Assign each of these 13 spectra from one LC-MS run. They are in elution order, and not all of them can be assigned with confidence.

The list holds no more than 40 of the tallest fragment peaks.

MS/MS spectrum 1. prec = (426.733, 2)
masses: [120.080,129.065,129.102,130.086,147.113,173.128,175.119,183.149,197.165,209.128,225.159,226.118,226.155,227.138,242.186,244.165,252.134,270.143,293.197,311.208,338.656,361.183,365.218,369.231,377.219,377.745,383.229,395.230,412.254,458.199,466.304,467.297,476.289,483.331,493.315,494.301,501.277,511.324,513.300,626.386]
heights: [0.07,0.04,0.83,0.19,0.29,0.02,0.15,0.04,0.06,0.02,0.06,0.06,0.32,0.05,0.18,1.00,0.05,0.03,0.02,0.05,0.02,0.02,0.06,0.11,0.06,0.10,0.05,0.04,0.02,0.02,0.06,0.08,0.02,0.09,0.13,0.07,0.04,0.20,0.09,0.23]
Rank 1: KLS(+79.97)TVPK - 85%; alternatively KLST(+79.97)VPK - 10%
Localization is not certain.
Peak annotations for the leading candidate: y2 (244.165); y1-H2O (129.102); y2-H2O (226.155); y1 (147.113); y6-H3PO4 (626.386); b5-H3PO4 (511.324); y1-NH3 (130.086); b2 (242.186); prec-H3PO4++ (377.745); y5-H3PO4 (513.300); b2-NH3 (225.159); y2-NH3 (227.138); b3-H3PO4 (311.208); b4-H3PO4 (412.254)

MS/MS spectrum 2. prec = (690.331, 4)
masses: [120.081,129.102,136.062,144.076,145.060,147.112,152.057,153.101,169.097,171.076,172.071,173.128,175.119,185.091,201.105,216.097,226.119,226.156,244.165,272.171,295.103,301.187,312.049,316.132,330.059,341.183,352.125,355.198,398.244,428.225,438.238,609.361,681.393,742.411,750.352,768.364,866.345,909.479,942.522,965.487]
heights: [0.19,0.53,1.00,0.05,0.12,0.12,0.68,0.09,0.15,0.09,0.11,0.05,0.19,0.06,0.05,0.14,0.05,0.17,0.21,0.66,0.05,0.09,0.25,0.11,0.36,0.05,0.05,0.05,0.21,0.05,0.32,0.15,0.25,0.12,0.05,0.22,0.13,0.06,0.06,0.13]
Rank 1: SGAILHSS(+79.97)PESTSHQLHPMPPDKPK - 50%; alternatively SGAILHSSPES(+79.97)TSHQLHPMPPDKPK - 10%; alternatively SGAILHSSPESTS(+79.97)HQLHPMPPDKPK - 10%; alternatively SGAILHS(+79.97)SPESTSHQLHPMPPDKPK - 10%; alternatively something unlisted - 20%
Localization is not certain.
Peak annotations for the leading candidate: y1-H2O (129.102); y6 (681.393); y2 (244.165); y2-H2O (226.156); b3 (216.097); b2 (145.060); y1 (147.112); y8 (909.479)

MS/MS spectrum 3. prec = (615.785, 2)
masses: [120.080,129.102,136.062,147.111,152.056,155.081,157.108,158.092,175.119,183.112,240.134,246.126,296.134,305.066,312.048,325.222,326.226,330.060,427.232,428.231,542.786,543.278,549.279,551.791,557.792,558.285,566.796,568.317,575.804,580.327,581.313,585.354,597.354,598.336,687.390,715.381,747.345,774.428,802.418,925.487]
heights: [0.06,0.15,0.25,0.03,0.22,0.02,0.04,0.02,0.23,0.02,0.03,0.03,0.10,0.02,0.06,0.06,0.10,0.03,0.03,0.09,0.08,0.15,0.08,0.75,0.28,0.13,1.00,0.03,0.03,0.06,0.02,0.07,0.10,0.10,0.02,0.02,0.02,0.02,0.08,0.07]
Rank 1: RGGPISFSSS(+79.97)R - 55%; alternatively RGGPISFSS(+79.97)SR - 30%; alternatively something unlisted - 15%
Localization is not certain.
Peak annotations for the leading candidate: prec-H3PO4++ (566.796); y1 (175.119); b8 (802.418); imm. F (120.080); y1-H2O (157.108); b6 (568.317); a7 (687.390); y1-NH3 (158.092); a8 (774.428); b7 (715.381)

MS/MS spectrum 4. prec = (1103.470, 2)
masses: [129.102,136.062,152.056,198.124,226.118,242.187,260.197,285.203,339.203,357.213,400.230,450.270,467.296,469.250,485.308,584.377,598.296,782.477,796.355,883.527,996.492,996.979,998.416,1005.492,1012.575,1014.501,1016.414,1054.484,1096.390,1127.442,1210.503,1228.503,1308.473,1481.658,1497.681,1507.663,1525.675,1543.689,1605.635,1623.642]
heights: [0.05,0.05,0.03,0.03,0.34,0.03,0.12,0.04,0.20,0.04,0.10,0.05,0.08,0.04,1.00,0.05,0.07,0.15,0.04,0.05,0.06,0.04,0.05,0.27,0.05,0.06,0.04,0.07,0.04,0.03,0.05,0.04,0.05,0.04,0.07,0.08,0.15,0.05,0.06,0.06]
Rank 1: KRDS(+79.97)ESES(+79.97)DETPTVPQLK - 45%; alternatively KRDS(+79.97)ES(+79.97)ESDETPTVPQLK - 45%; alternatively KRDSES(+79.97)ES(+79.97)DETPTVPQLK - 5%
Localization is not certain.
Peak annotations for the leading candidate: y4 (485.308); int(PQ) (226.118); int(PQL) (339.203); y7 (782.477); y2 (260.197); b3 (400.230); y4-H2O (467.296); prec-H3PO4++ (1054.484); b5-H3PO4 (598.296); b14-H3PO4 (1623.642); y1-H2O (129.102); y5 (584.377); y9 (1012.575); y8 (883.527); b4-H3PO4 (469.250); b2 (285.203); b9-H3PO4 (1096.390); y2-H2O (242.187); int(PQ-CO) (198.124)

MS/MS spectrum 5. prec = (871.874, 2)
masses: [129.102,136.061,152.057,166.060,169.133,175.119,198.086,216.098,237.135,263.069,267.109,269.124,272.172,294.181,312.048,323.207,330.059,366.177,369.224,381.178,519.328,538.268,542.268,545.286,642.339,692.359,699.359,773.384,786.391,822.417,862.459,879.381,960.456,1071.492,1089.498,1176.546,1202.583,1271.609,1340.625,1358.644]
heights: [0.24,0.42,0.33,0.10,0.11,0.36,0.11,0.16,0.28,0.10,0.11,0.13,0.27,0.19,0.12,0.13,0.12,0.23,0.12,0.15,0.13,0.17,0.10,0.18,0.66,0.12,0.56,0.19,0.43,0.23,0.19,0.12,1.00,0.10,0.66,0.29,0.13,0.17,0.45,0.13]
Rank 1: ASQSS(+79.97)LESSSGPPC(+57.02)IR - 70%; alternatively ASQS(+79.97)SLESSSGPPC(+57.02)IR - 25%
Localization is not certain.
Peak annotations for the leading candidate: y9 (960.456); y5 (642.339); y10 (1089.498); y6 (699.359); y7 (786.391); y1 (175.119); y4 (545.286); y12-H3PO4 (1271.609); int(SQ) (216.098); y13-H3PO4 (1358.644); b3-H2O (269.124); y11 (1202.583); int(SQ-H2O) (198.086); y10-H2O (1071.492)

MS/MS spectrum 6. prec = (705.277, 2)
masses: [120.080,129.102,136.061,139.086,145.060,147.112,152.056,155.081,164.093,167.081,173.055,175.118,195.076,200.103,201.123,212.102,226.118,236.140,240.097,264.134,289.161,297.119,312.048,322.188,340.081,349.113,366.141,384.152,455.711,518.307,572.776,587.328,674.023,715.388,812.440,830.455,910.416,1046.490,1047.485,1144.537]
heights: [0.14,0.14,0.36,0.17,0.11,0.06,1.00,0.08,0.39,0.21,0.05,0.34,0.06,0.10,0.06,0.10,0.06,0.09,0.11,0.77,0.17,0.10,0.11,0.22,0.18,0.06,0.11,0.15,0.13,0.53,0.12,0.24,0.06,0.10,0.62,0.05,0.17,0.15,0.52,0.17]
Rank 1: SGTSS(+79.97)PQS(+79.97)PVFR - 45%; alternatively SGT(+79.97)SSPQS(+79.97)PVFR - 25%; alternatively SGTS(+79.97)SPQS(+79.97)PVFR - 20%
Localization is not certain.
Peak annotations for the leading candidate: y7-H3PO4 (812.440); y4 (518.307); y1 (175.118); y5-H3PO4 (587.328); y2 (322.188); y7 (910.416); imm. F (120.080); y7++ (455.711); b2 (145.060); y6-H3PO4 (715.388)

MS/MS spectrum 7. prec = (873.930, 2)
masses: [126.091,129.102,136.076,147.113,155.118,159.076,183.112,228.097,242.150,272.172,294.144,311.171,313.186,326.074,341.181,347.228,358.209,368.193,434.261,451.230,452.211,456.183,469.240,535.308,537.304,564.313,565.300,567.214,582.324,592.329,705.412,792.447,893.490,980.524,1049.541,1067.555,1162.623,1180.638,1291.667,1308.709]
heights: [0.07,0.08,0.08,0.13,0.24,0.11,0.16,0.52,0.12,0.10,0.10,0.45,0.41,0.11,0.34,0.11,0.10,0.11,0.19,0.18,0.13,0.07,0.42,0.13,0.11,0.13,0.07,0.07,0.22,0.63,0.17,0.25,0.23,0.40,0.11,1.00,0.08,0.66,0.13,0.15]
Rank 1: TGS(+79.97)LQLSSTSIGTSSLK - 95%
Peak annotations: y11 (1067.555); y12 (1180.638); y6 (592.329); b3-H3PO4 (228.097); b5-H3PO4 (469.240); y10 (980.524); b4-H3PO4 (341.181); y8 (792.447); y9 (893.490); b6-H3PO4 (582.324); y4 (434.261); y7 (705.412); y13 (1308.709); y13-NH3 (1291.667); y1 (147.113); y5 (535.308); int(LQ) (242.150); b2 (159.076); b3 (326.074); y3 (347.228); y11-H2O (1049.541); y1-H2O (129.102); y12-H2O (1162.623); b5 (567.214)

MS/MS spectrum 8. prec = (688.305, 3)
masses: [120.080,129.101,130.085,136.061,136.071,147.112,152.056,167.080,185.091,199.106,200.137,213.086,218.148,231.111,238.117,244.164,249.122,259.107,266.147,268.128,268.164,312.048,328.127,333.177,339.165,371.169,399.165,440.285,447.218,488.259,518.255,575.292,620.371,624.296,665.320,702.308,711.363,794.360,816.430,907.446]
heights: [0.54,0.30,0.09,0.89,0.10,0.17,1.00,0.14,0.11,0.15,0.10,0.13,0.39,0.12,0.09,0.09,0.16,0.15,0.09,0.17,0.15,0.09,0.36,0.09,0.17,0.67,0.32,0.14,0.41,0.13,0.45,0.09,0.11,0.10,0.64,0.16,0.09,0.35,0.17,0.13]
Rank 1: EFSAPS(+79.97)TPTGTLEFAGGDAK - 35%; alternatively EFSAPST(+79.97)PTGTLEFAGGDAK - 25%; alternatively EFS(+79.97)APSTPTGTLEFAGGDAK - 20%; alternatively EFSAPSTPT(+79.97)GTLEFAGGDAK - 5%; alternatively something unlisted - 15%
Localization is not certain.
Peak annotations for the leading candidate: y7 (665.320); imm. F (120.080); y6 (518.255); y5 (447.218); y2 (218.148); y8 (794.360); y1-H2O (129.101); y1 (147.112); a2 (249.122); b7-H3PO4 (702.308); b2-H2O (259.107); y9 (907.446); y2-H2O (200.137); y1-NH3 (130.085); y3 (333.177)

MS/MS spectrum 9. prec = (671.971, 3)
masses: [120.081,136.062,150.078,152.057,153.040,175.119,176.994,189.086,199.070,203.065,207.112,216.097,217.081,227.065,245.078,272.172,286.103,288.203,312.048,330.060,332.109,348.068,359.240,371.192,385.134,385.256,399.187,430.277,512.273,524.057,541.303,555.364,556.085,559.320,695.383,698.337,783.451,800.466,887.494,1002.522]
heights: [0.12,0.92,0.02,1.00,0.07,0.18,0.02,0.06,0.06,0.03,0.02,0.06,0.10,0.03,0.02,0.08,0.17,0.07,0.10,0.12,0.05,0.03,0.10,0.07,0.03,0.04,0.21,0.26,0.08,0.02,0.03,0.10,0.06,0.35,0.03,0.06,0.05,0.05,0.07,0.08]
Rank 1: SES(+79.97)LIDASEDSQLEAAIR - 80%; alternatively S(+79.97)ESLIDASEDSQLEAAIR - 10%; alternatively SESLIDAS(+79.97)EDSQLEAAIR - 10%
Localization is not certain.
Peak annotations for the leading candidate: y5 (559.320); y4 (430.277); b4-H3PO4 (399.187); y1 (175.119); b3-H3PO4 (286.103); b2 (217.081); y3 (359.240); b5-H3PO4 (512.273); y9 (1002.522); int(QLE) (371.192); y8 (887.494); y2 (288.203); b2-H2O (199.070); b7-H3PO4 (698.337); a2 (189.086); int(SED) (332.109); y7 (800.466); y5-H2O (541.303)

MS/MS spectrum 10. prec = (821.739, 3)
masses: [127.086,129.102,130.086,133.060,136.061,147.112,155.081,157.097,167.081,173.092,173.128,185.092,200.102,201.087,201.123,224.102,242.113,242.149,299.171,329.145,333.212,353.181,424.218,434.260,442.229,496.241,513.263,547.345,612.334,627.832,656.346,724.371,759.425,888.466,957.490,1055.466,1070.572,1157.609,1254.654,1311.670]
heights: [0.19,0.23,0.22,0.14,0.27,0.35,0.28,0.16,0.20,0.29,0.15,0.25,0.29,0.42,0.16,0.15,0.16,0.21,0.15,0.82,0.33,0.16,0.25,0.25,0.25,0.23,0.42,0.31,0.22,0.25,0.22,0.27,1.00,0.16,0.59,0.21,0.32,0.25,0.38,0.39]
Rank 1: AEQLAVNGASLGPSIS(+79.97)EPDLTSVK - 99%
Peak annotations: y7 (759.425); b3 (329.145); y9-H3PO4 (957.490); b2 (201.087); b5 (513.263); y13-H3PO4 (1311.670); y12-H3PO4 (1254.654); y1 (147.112); y3 (333.212); y10-H3PO4 (1070.572); y5 (547.345); a2 (173.092); int(GP) (155.081); y11-H3PO4 (1157.609); b4 (442.229); y4 (434.260); y12-H3PO4++ (627.832); b4-H2O (424.218); int(PS) (185.092); y1-H2O (129.102); b5-NH3 (496.241); b6 (612.334); y1-NH3 (130.086); y13-H3PO4++ (656.346); int(QL) (242.149); y9 (1055.466); int(PS-H2O) (167.081); int(GP-CO) (127.086); y8 (888.466); int(GPS) (242.113); int(PS-CO) (157.097); int(SL) (201.123); int(GPS-H2O) (224.102); int(SL-CO) (173.128)

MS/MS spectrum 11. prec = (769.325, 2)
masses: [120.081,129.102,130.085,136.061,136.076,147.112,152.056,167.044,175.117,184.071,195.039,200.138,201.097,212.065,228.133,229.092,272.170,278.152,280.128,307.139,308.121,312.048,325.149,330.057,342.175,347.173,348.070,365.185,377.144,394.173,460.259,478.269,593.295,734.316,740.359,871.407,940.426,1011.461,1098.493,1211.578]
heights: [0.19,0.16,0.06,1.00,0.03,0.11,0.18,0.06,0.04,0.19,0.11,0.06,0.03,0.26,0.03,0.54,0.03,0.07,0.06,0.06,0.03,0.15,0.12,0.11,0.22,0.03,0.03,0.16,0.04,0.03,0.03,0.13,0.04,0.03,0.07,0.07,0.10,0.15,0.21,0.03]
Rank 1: NNLSAS(+79.97)MFDLSMK - 98%
Peak annotations: b2 (229.092); b2-NH3 (212.065); b3 (342.175); y10-H3PO4 (1098.493); imm. F (120.081); y3 (365.185); y1-H2O (129.102); y9-H3PO4 (1011.461); y4 (478.269); b3-NH3 (325.149); y1 (147.112); y8-H3PO4 (940.426); y7 (871.407); y6 (740.359); y2 (278.152); y1-NH3 (130.085); int(NL-CO) (200.138); y5 (593.295); y4-H2O (460.259); a2 (201.097); y11-H3PO4 (1211.578); int(NL) (228.133); y3-H2O (347.173)

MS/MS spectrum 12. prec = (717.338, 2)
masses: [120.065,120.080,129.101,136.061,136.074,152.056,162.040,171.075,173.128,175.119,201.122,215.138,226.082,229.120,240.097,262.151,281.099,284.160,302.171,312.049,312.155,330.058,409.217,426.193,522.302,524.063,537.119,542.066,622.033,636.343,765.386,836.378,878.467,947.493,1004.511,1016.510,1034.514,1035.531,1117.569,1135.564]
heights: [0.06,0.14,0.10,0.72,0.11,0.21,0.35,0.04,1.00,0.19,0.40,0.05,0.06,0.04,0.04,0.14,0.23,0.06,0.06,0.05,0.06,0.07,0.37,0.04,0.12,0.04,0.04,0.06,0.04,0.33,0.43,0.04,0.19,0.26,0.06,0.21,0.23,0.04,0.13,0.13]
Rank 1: SLTSS(+79.97)LENIFSR - 90%; alternatively SLTS(+79.97)SLENIFSR - 10%
Localization is not certain.
Peak annotations for the leading candidate: a2 (173.128); y6 (765.386); b2 (201.122); y3 (409.217); y5 (636.343); y8-H3PO4 (947.493); y9-H3PO4 (1034.514); y1 (175.119); y7 (878.467); imm. F (120.080); y2 (262.151); y10-H3PO4 (1135.564); y4 (522.302); b3-H2O (284.160); b3 (302.171); int(LT) (215.138)

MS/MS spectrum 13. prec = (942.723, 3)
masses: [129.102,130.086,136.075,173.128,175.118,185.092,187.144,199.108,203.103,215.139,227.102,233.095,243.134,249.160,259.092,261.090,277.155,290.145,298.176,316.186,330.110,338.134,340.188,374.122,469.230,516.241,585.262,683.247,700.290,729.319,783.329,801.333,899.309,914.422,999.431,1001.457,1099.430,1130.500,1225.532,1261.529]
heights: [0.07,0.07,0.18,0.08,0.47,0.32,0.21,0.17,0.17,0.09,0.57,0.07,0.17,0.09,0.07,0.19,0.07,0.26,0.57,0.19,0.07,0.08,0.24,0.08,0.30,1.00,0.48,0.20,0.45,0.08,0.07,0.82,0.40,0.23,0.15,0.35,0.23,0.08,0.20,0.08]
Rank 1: TTLYFDEEPELEMESLTDS(+79.97)PEDR - 99%
Peak annotations: y4 (516.241); y13++ (801.333); b3-H2O (298.176); int(EP) (227.102); y5-H3PO4 (585.262); y1 (175.118); y6-H3PO4 (700.290); y7 (899.309); y9-H3PO4 (1001.457); b2-H2O (185.092); int(EPEL) (469.230); y2 (290.145); int(PEL) (340.188); y9 (1099.430); y8-H3PO4 (914.422); int(TL-CO) (187.144); b10 (1225.532); y5 (683.247); int(EM) (261.090); b3 (316.186); imm. Y (136.075); int(EL) (243.134); b2 (203.103); int(EP-CO) (199.108); b8 (999.431); int(TL) (215.139); int(LY-CO) (249.160); y11-H3PO4 (1261.529); int(DEE) (374.122); y10-H3PO4 (1130.500); int(EM-CO) (233.095); int(LY) (277.155); int(EE) (259.092)

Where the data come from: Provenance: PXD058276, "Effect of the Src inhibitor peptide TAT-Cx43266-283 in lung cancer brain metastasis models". Sample: Mus musculus. Conditions of this sample: extract: phosphopeptides (titanium dioxide enrichment). The sample was digested using trypsin. The peptides were measured on Q Exactive.